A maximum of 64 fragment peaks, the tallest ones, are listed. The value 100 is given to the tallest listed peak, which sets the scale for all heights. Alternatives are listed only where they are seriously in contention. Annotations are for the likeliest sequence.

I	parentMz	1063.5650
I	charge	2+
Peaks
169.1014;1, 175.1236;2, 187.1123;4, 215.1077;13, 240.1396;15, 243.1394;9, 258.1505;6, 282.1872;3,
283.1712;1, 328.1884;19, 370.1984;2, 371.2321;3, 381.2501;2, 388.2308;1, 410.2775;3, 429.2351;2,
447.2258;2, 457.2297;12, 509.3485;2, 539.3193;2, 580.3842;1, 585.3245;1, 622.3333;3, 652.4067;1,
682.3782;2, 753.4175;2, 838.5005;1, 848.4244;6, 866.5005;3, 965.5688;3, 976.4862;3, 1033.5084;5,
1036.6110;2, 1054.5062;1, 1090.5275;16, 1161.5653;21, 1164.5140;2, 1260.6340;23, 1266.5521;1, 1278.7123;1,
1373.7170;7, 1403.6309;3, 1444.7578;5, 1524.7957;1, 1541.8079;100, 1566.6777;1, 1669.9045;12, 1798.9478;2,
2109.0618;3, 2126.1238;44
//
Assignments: 1541.8079 is y17, 2126.1238 is p, 1260.6340 is y14, 1161.5653 is y13, 328.1884 is b3, 1090.5275 is y12, 1669.9045 is y18, 457.2297 is b4, 1373.7170 is y15, 848.4244 is y8, 1033.5084 is y11, 1444.7578 is y16, 866.5005 is b8, 622.3333 is y6, 371.2321 is internal LEK, 410.2775 is internal KPAI, 965.5688 is b9, 976.4862 is y10, 429.2351 is a4, 381.2501 is internal PAIV, 753.4175 is b7, 1036.6110 is b10, 682.3782 is b6, 1798.9478 is y19, 1278.7123 is b14, 388.2308 is y4, 585.3245 is b5, 1524.7957 is y17-NH3, 838.5005 is a8
Assignment: DVLEKPAIVAGGGAPEAYAAAR
Probability correct: 99%
Mass error: -0.6 ppm | Cleavages seen: 13 of 21 | Protein match: Archaeal thermosome (thsA, A0A060HVX6) | Location: 404-425 | Organism: Nitrososphaera viennensis | Precursor neutral mass: 2125.115 Da | Residues the ladder does not order: D1-L3, G13-A14, P15-E16, A17-Y18, A19-R22

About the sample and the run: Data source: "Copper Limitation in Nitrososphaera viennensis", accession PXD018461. Material from Nitrososphaera viennensis EN76 was analysed. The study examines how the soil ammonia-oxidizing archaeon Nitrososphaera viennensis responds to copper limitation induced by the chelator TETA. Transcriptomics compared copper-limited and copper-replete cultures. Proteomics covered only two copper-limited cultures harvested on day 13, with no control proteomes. Conditions of this sample: strain: EN76; material: cells; treatment: copper limitation (TETA chelator); time: 13 days; extract: TRIzol protein extract. Digestion was done with trypsin. Instrument = Q Exactive Plus. Fragment m/z values are singly charged equivalents where a charge could be assigned, and as recorded otherwise.